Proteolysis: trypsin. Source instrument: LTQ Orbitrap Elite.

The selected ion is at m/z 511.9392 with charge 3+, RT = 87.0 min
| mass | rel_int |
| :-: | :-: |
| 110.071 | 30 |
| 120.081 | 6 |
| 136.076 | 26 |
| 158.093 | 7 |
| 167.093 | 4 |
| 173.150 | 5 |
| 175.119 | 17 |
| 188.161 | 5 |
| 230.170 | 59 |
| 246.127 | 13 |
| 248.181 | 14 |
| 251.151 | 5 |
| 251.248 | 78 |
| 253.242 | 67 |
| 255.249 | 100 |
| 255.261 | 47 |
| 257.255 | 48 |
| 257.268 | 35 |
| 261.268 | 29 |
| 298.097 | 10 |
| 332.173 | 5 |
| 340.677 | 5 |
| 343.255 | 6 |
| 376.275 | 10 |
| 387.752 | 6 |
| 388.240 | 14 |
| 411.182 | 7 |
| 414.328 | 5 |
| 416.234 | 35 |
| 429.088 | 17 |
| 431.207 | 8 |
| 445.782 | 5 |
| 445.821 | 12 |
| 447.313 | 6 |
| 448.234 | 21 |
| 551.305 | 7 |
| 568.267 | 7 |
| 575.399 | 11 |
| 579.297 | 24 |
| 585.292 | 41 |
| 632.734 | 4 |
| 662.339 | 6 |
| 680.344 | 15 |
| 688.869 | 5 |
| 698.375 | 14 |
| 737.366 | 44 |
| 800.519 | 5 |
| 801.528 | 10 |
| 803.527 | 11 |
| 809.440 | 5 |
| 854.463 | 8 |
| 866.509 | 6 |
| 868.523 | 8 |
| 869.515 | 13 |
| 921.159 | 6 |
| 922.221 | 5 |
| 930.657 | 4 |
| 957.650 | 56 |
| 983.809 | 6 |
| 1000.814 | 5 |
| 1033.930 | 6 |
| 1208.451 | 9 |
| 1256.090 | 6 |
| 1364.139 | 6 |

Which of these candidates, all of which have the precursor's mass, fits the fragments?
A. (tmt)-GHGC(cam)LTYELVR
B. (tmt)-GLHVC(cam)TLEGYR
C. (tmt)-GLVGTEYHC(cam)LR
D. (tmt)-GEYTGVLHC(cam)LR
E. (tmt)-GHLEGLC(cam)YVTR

(tmt)-GEYTGVLHC(cam)LR, labeled D.

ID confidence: 0.99
Peak labels: H immonium (110.071), Y immonium (136.076), y(1)-NH3 (158.093), y(1) (175.119), tag ion (230.170), a(2) (388.240), int(LHC(cam)) (411.182), b(2) (416.234), y(3)-NH3 (431.207), y(3) (448.234), a(3) (551.305), y(4)-NH3 (568.267), b(3) (579.297), y(4) (585.292), b(4)-H2O (662.339), b(4) (680.344), y(5) (698.375), b(5) (737.366), y(7) (854.463)